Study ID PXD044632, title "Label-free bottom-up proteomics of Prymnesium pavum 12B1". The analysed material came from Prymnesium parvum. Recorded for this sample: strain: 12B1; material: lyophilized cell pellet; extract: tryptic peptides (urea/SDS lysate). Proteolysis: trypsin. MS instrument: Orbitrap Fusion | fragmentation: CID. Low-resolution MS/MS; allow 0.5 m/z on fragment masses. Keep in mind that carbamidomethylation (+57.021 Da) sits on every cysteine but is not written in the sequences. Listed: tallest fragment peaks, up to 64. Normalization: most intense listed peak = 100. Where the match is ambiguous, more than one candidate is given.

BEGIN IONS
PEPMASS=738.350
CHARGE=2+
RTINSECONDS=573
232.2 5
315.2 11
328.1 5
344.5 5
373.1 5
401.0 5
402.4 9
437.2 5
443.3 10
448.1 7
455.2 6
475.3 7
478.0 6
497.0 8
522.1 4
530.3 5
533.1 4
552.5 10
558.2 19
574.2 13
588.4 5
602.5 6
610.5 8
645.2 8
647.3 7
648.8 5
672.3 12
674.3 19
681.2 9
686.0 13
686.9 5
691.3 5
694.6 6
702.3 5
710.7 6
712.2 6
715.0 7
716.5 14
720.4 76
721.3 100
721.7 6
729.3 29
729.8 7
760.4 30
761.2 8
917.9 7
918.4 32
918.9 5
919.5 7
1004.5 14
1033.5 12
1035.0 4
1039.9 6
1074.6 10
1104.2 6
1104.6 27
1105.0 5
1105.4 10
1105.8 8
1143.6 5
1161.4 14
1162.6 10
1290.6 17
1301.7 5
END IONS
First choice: GKGEADSAGETASPAK
Certainty: 0.99
Theoretical neutral mass: 1474.6900 Da
Backbone bonds with an ion: 9 of 15
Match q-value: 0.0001
Organism: Prymnesium parvum
Ion assignments:
- 918.4: y10
- 760.4: y8
- 729.3: prec-H2O 2+
- 1104.6: y12
- 558.2: b6
- 1290.6: y14
- 1161.4: b13
- 716.5: b8
- 574.2: y6
- 1033.5: y11
- 315.2: y3
- 443.3: b5
- 1074.6: b12
- 402.4: y4
- 645.2: b7
- 455.2: y5-H2O
- 530.3: a6
- 1143.6: b13-H2O